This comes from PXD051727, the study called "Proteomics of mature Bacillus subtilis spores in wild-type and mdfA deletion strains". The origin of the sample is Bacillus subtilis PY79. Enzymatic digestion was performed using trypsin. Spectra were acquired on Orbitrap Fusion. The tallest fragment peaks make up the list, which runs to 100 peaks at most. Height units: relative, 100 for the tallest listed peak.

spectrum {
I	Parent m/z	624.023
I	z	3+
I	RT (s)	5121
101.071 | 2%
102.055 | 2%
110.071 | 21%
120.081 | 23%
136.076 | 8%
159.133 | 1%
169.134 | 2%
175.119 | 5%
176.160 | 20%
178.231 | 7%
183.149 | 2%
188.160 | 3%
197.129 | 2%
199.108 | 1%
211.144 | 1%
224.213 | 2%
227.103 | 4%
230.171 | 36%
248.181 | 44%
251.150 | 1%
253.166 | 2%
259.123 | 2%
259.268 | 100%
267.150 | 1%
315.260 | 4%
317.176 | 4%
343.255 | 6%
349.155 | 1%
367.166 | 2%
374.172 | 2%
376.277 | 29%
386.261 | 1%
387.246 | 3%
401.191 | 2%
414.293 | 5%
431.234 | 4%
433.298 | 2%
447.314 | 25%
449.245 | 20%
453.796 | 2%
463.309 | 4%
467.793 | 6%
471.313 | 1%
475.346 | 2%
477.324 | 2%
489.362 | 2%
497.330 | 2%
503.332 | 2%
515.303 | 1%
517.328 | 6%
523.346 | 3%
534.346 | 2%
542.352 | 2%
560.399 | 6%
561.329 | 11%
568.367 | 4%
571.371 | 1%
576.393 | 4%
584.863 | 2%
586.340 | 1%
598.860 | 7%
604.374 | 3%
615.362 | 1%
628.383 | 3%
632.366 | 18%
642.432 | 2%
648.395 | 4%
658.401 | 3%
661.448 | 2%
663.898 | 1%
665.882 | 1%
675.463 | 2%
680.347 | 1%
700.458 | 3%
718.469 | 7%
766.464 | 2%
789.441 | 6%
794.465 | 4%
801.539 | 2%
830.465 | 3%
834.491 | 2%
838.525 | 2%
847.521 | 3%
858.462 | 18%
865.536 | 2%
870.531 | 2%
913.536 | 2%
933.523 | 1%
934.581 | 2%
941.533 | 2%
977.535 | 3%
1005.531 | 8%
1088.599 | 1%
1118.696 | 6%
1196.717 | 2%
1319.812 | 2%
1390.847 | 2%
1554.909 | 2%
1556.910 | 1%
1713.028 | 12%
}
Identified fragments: [(376.28, "y1"), (447.31, "y2"), (560.40, "y3"), (661.45, "y4"), (718.47, "y5"), (865.54, "y6"), (343.26, "b1"), (414.29, "b2"), (561.33, "b3"), (632.37, "b4"), (858.46, "b6"), (1005.53, "b7"), (700.46, "y5-H2O"), (847.52, "y6-H2O"), (497.33, "b3-CH4SO"), (568.37, "b4-CH4SO"), (794.47, "b6-CH4SO"), (941.53, "b7-CH4SO"), (1088.60, "b8-CH4SO"), (315.26, "a1"), (604.37, "a4"), (830.47, "a6"), (977.54, "a7"), (374.17, "int. PEF"), (102.06, "imm(E)"), (120.08, "imm(F)"), (230.17, "whole tag")]
Peptide call: [TMT6plex]-LAM[Oxidation]APEFFGTIAK[TMT6plex]
Match confidence: 99%
Not ruled out: none close
Chemical formula: C82[13C]8H142N16[15N]2O22S | Intensity explained: 38% | Bonds covered: 11 of 12 | Protein match: Glucose-6-phosphate 1-dehydrogenase (zwf, P54547) | Location: 117-129 | Taxon: Bacillus subtilis | Neutral mass: 1869.047 Da